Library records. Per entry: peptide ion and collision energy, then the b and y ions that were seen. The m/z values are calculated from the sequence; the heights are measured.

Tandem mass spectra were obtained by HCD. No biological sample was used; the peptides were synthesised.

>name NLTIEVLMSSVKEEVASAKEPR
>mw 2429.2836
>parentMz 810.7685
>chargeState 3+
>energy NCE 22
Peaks
mz:228.134 | rel:22 | id:b2
mz:272.172 | rel:33 | id:y2
mz:824.422 | rel:11 | id:y15^2
mz:880.964 | rel:11 | id:y16^2
mz:995.020 | rel:22 | id:y18^2
mz:1015.546 | rel:100 | id:b19^2
mz:1051.562 | rel:11 | id:y19^2
mz:1080.067 | rel:22 | id:b20^2
mz:1102.086 | rel:33 | id:y20^2

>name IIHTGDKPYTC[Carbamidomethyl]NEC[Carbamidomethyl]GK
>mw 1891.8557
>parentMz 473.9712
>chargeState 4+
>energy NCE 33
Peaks
mz:147.113 | rel:36 | id:y1
mz:182.586 | rel:2 | id:y3^2
mz:182.621 | rel:1 | id:b3^2
mz:204.134 | rel:63 | id:y2
mz:227.175 | rel:9 | id:b2
mz:319.169 | rel:3 | id:b6^2
mz:364.165 | rel:100 | id:y3
mz:364.234 | rel:39 | id:b3
mz:376.201 | rel:8 | id:b10^3
mz:383.216 | rel:2 | id:b7^2
mz:384.144 | rel:2 | id:y6^2
mz:431.743 | rel:3 | id:b8^2
mz:465.282 | rel:6 | id:b4
mz:493.208 | rel:38 | id:y4
mz:513.274 | rel:12 | id:b9^2
mz:556.236 | rel:33 | id:y14^3
mz:563.798 | rel:17 | id:b10^2
mz:564.726 | rel:6 | id:y9^2
mz:582.924 | rel:19 | id:b15^3
mz:593.931 | rel:6 | id:y15^3
mz:607.250 | rel:47 | id:y5
mz:628.774 | rel:7 | id:y10^2
mz:637.330 | rel:14 | id:b6
mz:643.814 | rel:8 | id:b11^2
mz:686.287 | rel:2 | id:y11^2
mz:700.835 | rel:4 | id:b12^2
mz:714.798 | rel:7 | id:y12^2
mz:765.322 | rel:23 | id:y13^2
mz:767.281 | rel:17 | id:y6
mz:833.851 | rel:2 | id:y14^2
mz:868.329 | rel:9 | id:y7
mz:1031.392 | rel:2 | id:y8
mz:1128.445 | rel:16 | id:y9

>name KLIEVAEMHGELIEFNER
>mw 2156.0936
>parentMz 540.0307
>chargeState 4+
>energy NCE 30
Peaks
mz:175.119 | rel:13 | id:y1
mz:242.186 | rel:4 | id:b2
mz:283.140 | rel:8 | id:y4^2
mz:304.162 | rel:8 | id:y2
mz:355.270 | rel:5 | id:b3
mz:418.204 | rel:34 | id:y3
mz:484.313 | rel:4 | id:b4
mz:526.284 | rel:7 | id:b9^2
mz:554.795 | rel:7 | id:b10^2
mz:565.273 | rel:68 | id:y4
mz:583.381 | rel:6 | id:b5
mz:619.316 | rel:100 | id:b11^2
mz:622.307 | rel:1 | id:y10^2
mz:639.312 | rel:3 | id:y16^3
mz:654.419 | rel:1 | id:b6
mz:675.858 | rel:91 | id:b12^2
mz:694.315 | rel:61 | id:y5
mz:732.400 | rel:12 | id:b13^2
mz:783.461 | rel:4 | id:b7
mz:787.867 | rel:1 | id:y13^2
mz:796.921 | rel:11 | id:b14^2
mz:807.400 | rel:2 | id:y6
mz:914.502 | rel:5 | id:b8
mz:1051.560 | rel:1 | id:b9

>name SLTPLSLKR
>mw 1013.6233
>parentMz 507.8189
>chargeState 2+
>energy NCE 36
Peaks
mz:175.119 | rel:17 | id:y1
mz:201.123 | rel:45 | id:b2
mz:252.169 | rel:1 | id:y4^2
mz:302.171 | rel:9 | id:b3
mz:303.214 | rel:3 | id:y2
mz:308.711 | rel:3 | id:y5^2
mz:357.237 | rel:40 | id:y6^2
mz:407.761 | rel:11 | id:y7^2
mz:416.298 | rel:4 | id:y3
mz:503.330 | rel:41 | id:y4
mz:616.414 | rel:26 | id:y5
mz:713.467 | rel:100 | id:y6
mz:814.515 | rel:22 | id:y7

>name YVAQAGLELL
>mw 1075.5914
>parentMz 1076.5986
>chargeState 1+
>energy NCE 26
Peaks
mz:245.186 | rel:2 | id:y2
mz:263.139 | rel:13 | id:b2
mz:334.176 | rel:13 | id:b3
mz:374.229 | rel:3 | id:y3
mz:462.235 | rel:30 | id:b4
mz:533.272 | rel:46 | id:b5
mz:544.334 | rel:2 | id:y5
mz:590.293 | rel:26 | id:b6
mz:703.377 | rel:53 | id:b7
mz:743.430 | rel:19 | id:y7
mz:832.420 | rel:100 | id:b8
mz:945.504 | rel:59 | id:b9

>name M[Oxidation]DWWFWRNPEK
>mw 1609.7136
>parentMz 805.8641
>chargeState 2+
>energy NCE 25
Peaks
mz:147.113 | rel:12 | id:y1
mz:263.070 | rel:9 | id:b2
mz:373.208 | rel:21 | id:y3
mz:449.149 | rel:33 | id:b3
mz:487.251 | rel:9 | id:y4
mz:619.764 | rel:2 | id:b8^2
mz:635.228 | rel:12 | id:b4
mz:643.352 | rel:16 | id:y5
mz:674.833 | rel:100 | id:y9^2
mz:732.346 | rel:2 | id:y10^2
mz:732.811 | rel:2 | id:b10^2
mz:782.297 | rel:9 | id:b5
mz:829.432 | rel:23 | id:y6
mz:968.376 | rel:5 | id:b6
mz:976.500 | rel:30 | id:y7
mz:1124.477 | rel:9 | id:b7
mz:1162.579 | rel:21 | id:y8
mz:1238.520 | rel:19 | id:b8
mz:1348.659 | rel:5 | id:y9
mz:1464.615 | rel:9 | id:b10